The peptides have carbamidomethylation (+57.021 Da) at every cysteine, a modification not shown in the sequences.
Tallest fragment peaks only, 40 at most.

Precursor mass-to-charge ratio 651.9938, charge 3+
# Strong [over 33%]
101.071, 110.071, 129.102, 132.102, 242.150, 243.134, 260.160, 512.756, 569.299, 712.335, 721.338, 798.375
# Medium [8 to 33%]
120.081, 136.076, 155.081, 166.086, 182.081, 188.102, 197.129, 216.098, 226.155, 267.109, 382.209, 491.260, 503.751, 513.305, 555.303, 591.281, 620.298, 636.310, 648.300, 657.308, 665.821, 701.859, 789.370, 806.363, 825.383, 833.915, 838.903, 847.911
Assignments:
  242.150 y2-H2O
  243.134 y2-NH3
  798.375 b15(2+)
  721.338 b13(2+)
  132.102 y1
  110.071 imm H
  101.071 imm Q
  260.160 y2
  712.335 b13-H2O(2+)
  847.911 b16(2+)
  382.209 internal QPGV
  789.370 b15-H2O(2+)
  806.363 b7
  155.081 internal PG
  216.098 b2
  636.310 internal PATHTQ
  620.298 b5
  120.081 imm F
  657.308 b12(2+)
  491.260 b4
  513.305 y5
  648.300 b12-H2O(2+)
  188.102 a2
  838.903 b16-H2O(2+)
Matches:
1. NTKFEGEPATHTQPGVQL | 99%
Monoisotopic mass: 1952.9592 Da | Precursor mass error: +0.2 ppm | Explained intensity: 65% | Cleavages seen: 9 of 17 | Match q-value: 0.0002 | Protein: Septin-6 (SEPTIN6, Q14141) | Residues: 64-81 | Measured neutral mass: 1952.960 Da | Order not fixed by the main ion series: N1-T2, K3-F4, G6-E7, P8-T12, P14-G15

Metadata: The sample derives from Homo sapiens. Recorded for this sample: material: prefrontal cortex, sarkosyl-insoluble filament extract; clinical group: FTLD-TDP type C; extract: sarkosyl-insoluble, chymotrypsin digest; fraction: 2. The protease here was chymotrypsin. For these measurements the instrument was Q Exactive Plus and fragmentation was done by HCD.